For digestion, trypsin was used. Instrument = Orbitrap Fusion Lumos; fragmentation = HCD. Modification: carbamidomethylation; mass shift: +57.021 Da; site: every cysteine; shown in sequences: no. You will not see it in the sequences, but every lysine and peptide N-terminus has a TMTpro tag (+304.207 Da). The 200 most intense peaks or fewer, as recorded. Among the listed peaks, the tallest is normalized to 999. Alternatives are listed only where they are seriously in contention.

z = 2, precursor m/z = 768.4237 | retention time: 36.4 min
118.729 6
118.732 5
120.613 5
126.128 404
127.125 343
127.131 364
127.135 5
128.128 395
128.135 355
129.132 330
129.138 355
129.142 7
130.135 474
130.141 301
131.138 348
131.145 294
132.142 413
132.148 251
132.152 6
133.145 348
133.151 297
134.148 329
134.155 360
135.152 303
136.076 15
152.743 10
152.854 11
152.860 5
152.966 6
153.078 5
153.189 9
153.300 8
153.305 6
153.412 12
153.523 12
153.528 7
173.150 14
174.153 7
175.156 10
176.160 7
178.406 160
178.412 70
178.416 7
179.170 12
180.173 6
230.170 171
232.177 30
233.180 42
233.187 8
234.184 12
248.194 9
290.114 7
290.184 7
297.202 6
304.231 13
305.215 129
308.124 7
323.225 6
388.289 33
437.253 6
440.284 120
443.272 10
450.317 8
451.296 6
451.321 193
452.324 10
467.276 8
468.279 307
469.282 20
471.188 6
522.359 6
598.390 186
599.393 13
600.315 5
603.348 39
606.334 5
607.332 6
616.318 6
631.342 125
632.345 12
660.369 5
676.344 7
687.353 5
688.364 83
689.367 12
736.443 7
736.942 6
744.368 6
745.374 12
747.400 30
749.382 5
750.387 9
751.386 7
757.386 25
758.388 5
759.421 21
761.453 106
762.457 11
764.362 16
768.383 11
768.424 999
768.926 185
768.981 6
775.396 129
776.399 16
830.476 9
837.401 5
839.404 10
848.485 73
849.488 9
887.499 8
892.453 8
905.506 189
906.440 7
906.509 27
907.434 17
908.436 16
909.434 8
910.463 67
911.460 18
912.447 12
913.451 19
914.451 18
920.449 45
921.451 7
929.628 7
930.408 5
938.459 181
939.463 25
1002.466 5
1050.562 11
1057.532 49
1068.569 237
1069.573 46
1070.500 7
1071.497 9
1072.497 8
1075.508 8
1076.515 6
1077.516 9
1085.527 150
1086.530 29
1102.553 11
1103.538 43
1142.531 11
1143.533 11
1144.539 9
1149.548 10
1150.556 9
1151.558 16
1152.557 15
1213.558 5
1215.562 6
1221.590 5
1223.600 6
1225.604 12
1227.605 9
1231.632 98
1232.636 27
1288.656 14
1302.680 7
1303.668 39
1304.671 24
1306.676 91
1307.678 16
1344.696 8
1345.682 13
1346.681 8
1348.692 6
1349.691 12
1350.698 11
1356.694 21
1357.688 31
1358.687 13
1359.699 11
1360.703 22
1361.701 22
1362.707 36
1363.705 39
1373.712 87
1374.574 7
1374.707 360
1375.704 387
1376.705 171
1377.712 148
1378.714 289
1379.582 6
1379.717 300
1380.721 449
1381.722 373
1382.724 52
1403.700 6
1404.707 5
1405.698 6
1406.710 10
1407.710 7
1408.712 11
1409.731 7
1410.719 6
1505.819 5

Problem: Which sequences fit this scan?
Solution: YYGSYFK - near certain, 99%

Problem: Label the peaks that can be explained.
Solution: 126.128 [tag reporter], 127.125 [tag reporter], 127.131 [tag reporter], 127.135 [tag reporter], 128.128 [tag reporter], 128.135 [tag reporter], 129.132 [tag reporter], 129.138 [tag reporter], 129.142 [tag reporter], 130.135 [tag reporter], 130.141 [tag reporter], 131.138 [tag reporter], 131.145 [tag reporter], 132.142 [tag reporter], 132.148 [tag reporter], 132.152 [tag reporter], 133.145 [tag reporter], 133.151 [tag reporter], 134.148 [tag reporter], 134.155 [tag reporter], 135.152 [tag reporter], 136.076 [imm Y], 290.114 [internal YGS-H2O], 305.215 [tag ion], 308.124 [internal YGS], 440.284 [a1], 451.321 [y1], 452.324 [y1 M+1], 468.279 [b1], 469.282 [b1 M+1], 471.188 [internal YGSY], 598.390 [y2], 599.393 [y2 M+1], 603.348 [a2], 631.342 [b2], 632.345 [b2 M+1], 660.369 [a3], 688.364 [b3], 689.367 [b3 M+1], 747.400 [a4], 757.386 [b4-H2O], 758.388 [b4-H2O M+1], 759.421 [parent-H2O(2+)], 761.453 [y3], 762.457 [y3 M+1], 768.424 [parent(2+)], 768.926 [parent(2+) M+1], 775.396 [b4], 776.399 [b4 M+1], 830.476 [y4-H2O], 848.485 [y4], 849.488 [y4 M+1], 887.499 [y5-H2O], 905.506 [y5], 906.509 [y5 M+1], 910.463 [a5], 911.460 [a5 M+1], 920.449 [b5-H2O], 921.451 [b5-H2O M+1], 938.459 [b5], 939.463 [b5 M+1], 1050.562 [y6-H2O], 1057.532 [a6], 1068.569 [y6], 1069.573 [y6 M+1], 1085.527 [b6], 1086.530 [b6 M+1]

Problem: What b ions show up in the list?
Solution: b1, b2, b3, b4, b5 and b6.